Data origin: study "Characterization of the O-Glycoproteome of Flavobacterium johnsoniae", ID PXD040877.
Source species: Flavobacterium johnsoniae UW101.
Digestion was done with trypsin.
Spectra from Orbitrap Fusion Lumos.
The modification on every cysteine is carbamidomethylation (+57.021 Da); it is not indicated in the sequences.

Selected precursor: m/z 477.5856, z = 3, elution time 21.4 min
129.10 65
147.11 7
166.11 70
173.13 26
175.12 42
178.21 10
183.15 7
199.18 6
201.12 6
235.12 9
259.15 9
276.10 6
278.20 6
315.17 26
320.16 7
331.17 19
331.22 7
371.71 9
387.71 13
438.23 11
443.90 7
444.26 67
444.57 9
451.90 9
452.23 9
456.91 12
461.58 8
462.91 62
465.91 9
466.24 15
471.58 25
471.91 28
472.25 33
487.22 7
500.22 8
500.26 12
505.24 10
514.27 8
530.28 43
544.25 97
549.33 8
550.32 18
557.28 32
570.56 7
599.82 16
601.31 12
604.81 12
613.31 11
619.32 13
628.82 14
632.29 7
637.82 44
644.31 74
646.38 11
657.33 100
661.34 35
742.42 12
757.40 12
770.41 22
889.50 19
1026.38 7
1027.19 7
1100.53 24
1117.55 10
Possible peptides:
* TNRGDLLSGGERR (high)
Modifications: none | Elemental formula: C56H99N23O21 | Share of listed intensity explained: 62% | Backbone bonds with an ion: 8 of 12 | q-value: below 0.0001 | From protein: ABC transporter related (Fjoh_0285, A5FN91) | Position in protein: 130-142 | Species: Flavobacterium johnsoniae | Measured neutral mass: 1429.735 Da | Order not fixed by the main ion series: N2-R3, G4-D5, S8-G9, G10-E11
Fragment annotation:
129.10 65 ?
147.11 7 ?
166.11 70 y2++
173.13 26 int(LS-CO)
175.12 42 y1+
178.21 10 ?
183.15 7 ?
199.18 6 ?
201.12 6 int(LS)
235.12 9 ?
259.15 9 y4++
276.10 6 ?
278.20 6 ?
315.17 26 ?
320.16 7 b6-H2O++
331.17 19 y6++
331.22 7 y2+
371.71 9 ?
387.71 13 y7++
438.23 11 ?
443.90 7 y12+++
444.26 67 y8++
444.57 9 ?
451.90 9 ?
452.23 9 ?
456.91 12 ?
461.58 8 ?
462.91 62 ?
465.91 9 ?
466.24 15 ?
471.58 25 p-H2O+++
471.91 28 p-NH3+++
472.25 33 p-NH3+++ 13C
487.22 7 ?
500.22 8 ?
500.26 12 y4-NH3+
505.24 10 ?
514.27 8 ?
530.28 43 y10++
544.25 97 b5+
549.33 8 ?
550.32 18 ?
557.28 32 y5-NH3+
570.56 7 ?
599.82 16 y11-NH3++
601.31 12 ?
604.81 12 ?
613.31 11 ?
619.32 13 ?
628.82 14 b12++
632.29 7 ?
637.82 44 ?
644.31 74 y6-NH3+
646.38 11 ?
657.33 100 b6+
661.34 35 y6+
742.42 12 a7+
757.40 12 y7-NH3+
770.41 22 b7+
889.50 19 ?
1026.38 7 ?
1027.19 7 ?
1100.53 24 b11+
1117.55 10 ?